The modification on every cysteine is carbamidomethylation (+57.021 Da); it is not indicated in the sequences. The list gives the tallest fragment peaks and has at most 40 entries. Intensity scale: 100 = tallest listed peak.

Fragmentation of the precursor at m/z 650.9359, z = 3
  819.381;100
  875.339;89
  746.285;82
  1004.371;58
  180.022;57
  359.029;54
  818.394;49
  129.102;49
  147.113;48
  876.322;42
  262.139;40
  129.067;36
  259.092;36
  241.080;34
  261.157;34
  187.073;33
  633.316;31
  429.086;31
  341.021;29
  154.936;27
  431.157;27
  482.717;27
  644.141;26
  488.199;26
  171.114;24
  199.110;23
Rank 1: KEDDEEEEQGEEEIN[+0.9840]K 95%
Modifications: deamidation on N15
Elemental formula: C77H119N19O40
Calculated monoisotopic mass: 1949.7862 Da
Error: -0.2 ppm
Share of listed intensity explained: 56%
Bonds covered: 8 of 15
Neutral mass: 1949.786 Da
Peak assignments: y1 at 147.11, y2 at 262.14, y5 at 633.32, y7 at 819.38, b4 at 488.20, b6 at 746.29, b7 at 875.34, b8 at 1004.37, y1-H2O at 129.10, internal GE at 187.07, internal EE-H2O at 241.08, internal EE at 259.09

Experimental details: Organisms in this study: Lathyrus oleraceus and Aspergillus oryzae RIB40. Recorded for this sample: material: aqueous extract of colonized pea; time: 7 days; medium: whole yellow pea (solid-state fermentation). Peptides were generated by digestion with trypsin. Instrument for these spectra: Orbitrap Exploris 480.